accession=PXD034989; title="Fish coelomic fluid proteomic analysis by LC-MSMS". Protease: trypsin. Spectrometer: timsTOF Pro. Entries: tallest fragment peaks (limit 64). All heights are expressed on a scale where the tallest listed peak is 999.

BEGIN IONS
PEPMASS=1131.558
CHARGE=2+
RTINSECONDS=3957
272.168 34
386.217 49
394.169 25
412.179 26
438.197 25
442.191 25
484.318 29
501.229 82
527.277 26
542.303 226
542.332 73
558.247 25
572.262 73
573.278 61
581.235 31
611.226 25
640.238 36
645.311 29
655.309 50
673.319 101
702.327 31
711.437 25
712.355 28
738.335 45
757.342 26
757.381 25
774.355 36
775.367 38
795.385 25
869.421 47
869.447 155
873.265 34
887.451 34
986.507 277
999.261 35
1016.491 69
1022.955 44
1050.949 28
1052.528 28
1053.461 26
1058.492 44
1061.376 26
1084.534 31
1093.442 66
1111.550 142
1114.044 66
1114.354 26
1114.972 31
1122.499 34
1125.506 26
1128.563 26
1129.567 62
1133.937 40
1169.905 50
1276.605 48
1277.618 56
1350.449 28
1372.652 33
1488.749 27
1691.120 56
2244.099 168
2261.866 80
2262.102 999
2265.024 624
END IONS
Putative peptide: GTEAAAATTIEIM[Oxidation]PM[Oxidation]SLPGNVR
Estimated probability: 90%
Other possibilities: none close
Mods: oxidation on M13 and oxidation on M15 | Calculated monoisotopic mass: 2261.1032 Da | Explained intensity: 51% | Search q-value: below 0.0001 | Residues the ladder does not order: G1-T2, E3-A6, P14-L17, P18-R22
Annotated peaks: 542.303 y5; 986.507 y9; 1488.749 y13; 1052.528 y20(2+); 501.229 b6; 572.262 b7 +A; 673.319 b8 +T; 774.355 b9 +T; 887.451 b10 +I; 1016.491 b11 +E; 1129.567 b12 +I; 1276.605 b13 +M[Oxidation]; 412.179 b5-H2O; 655.309 b8-H2O; 869.447 b10-H2O; 1111.550 b12-H2O; 2262.102 parent; 1277.618 b13 13C